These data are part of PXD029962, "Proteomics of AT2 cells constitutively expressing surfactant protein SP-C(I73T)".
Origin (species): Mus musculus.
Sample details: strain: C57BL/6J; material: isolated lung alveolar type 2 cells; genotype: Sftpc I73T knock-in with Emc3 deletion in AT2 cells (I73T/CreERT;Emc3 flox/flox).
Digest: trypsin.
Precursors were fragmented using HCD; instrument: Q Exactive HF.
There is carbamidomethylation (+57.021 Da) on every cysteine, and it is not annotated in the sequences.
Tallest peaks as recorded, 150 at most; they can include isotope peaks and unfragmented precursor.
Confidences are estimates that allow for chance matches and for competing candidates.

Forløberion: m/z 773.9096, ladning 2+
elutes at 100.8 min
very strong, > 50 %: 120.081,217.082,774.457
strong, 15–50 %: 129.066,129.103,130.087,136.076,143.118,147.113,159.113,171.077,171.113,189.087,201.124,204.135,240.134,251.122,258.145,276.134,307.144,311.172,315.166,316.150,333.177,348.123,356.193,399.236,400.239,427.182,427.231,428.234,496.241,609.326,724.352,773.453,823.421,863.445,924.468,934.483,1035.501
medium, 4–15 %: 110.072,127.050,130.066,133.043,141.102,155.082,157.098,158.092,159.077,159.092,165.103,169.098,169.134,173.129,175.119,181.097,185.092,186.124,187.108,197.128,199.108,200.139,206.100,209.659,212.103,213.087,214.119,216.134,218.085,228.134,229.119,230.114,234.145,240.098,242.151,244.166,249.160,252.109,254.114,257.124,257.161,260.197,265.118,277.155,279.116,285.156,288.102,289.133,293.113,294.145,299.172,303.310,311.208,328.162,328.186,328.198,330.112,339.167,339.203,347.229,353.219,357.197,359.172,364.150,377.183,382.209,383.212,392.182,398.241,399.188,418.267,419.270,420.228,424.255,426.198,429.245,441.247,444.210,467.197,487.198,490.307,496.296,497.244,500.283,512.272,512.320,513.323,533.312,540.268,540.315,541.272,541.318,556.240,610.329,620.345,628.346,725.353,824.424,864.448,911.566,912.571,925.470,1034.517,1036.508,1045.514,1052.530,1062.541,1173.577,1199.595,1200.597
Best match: VASVQQAGWSLLCK (confidence 99%)
Molecular formula: C68H111N19O20S; Calculated mass: 1545.7973 Da; Matched intensity: 17%; Cleavages seen: 10 of 13; Source protein: Leucine-rich repeat serine/threonine-protein kinase 2 (Lrrk2, Q5S006); Protein's organism: Mus musculus; Residues the ladder does not order: V1-A2, V4-Q5, G8-W9
Identified fragments: 129.103 -> y1-H2O | 240.134 -> b3-H2O | 307.144 -> y2 | 147.113 -> y1 | 171.113 -> b2 | 258.145 -> b3 | 130.087 -> y1-NH3 | 143.118 -> a2 | 934.483 -> y8 | 863.445 -> y7 | 620.345 -> y5 | 420.228 -> y3 | 1045.514 -> y9-NH3 | 159.092 -> immonium W | 533.312 -> y4 | 1062.541 -> y9 | 1173.577 -> y10-NH3 | 339.203 -> b4-H2O | 289.133 -> y2-H2O | 864.448 -> y7 M+1 | 133.043 -> immonium C(cam)